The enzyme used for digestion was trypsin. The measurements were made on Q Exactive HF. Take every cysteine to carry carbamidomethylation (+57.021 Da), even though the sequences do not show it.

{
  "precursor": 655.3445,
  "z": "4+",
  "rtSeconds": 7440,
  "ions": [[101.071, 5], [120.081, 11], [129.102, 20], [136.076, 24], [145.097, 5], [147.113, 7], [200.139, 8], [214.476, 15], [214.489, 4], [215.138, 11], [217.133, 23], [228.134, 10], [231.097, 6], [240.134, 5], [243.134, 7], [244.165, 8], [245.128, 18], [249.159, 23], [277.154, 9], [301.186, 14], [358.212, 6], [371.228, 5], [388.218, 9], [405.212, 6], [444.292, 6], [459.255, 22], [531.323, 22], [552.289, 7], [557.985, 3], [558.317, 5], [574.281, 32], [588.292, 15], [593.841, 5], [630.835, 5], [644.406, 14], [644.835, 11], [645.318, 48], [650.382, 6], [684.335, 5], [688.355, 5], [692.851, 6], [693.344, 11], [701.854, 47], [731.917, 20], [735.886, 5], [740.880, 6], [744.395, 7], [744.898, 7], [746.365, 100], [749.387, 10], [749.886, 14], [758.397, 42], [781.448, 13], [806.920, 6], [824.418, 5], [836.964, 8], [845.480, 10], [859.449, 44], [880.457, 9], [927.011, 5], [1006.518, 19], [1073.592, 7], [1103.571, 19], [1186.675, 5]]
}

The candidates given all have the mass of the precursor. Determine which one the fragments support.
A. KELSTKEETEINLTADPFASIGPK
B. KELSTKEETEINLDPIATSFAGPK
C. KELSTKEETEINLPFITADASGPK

Candidate C. b and y ions matched: 10 for A, 10 for B and 19 for C.

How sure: 0.99
Assigned peaks: y1+ at 147.113, y2+ at 244.165, y3+ at 301.186, y4+ at 388.218, y5+ at 459.255, y6+ at 574.281, y7+ at 645.318, y8+ at 746.365, y9+ at 859.449, y10+ at 1006.518, y11+ at 1103.571, y11++ at 552.289, b3+ at 371.228, b10++ at 588.292, b11++ at 644.835, b12++ at 701.854, b13++ at 758.397, b14++ at 806.920, b15++ at 880.457, y1-H2O+ at 129.102, b2-H2O+ at 240.134, b12-H2O++ at 692.851, b12-NH3++ at 693.344, b13-H2O++ at 749.387, b13-NH3++ at 749.886, int. IN-CO at 200.139, int. IT at 215.138, int. PF-CO at 217.133, int. IN at 228.134, int. ET at 231.097, int. EL at 243.134, int. PF at 245.128, int. LPF at 358.212, imm(F) at 120.081